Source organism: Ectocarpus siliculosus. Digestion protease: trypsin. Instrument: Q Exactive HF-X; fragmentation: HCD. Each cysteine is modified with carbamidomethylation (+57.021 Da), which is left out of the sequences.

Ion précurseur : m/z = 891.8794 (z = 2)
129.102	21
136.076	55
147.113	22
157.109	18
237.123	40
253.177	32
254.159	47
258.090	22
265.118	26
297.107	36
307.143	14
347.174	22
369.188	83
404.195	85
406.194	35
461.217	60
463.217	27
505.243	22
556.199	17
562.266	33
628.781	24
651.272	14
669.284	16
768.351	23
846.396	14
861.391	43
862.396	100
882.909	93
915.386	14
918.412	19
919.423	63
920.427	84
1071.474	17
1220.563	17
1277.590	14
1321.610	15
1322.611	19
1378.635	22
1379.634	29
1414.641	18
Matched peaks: 297.11 (y2 +YD), 556.20 (b5), 669.28 (b6 +I), 768.35 (b7 +V), 915.39 (b8 +M[+15.9949]), 1071.47 (b10 +GV), 628.78 (b12²⁺ +NA), 651.27 (b6-H2O), 136.08 (immonium Y)
Leading candidate: DDSHTIVM[+15.9949]GVNAETYD 0.90
PTMs: oxidation on M8
Calculated mass: 1781.7414 Da
Peptide ends: one end was not made by the enzyme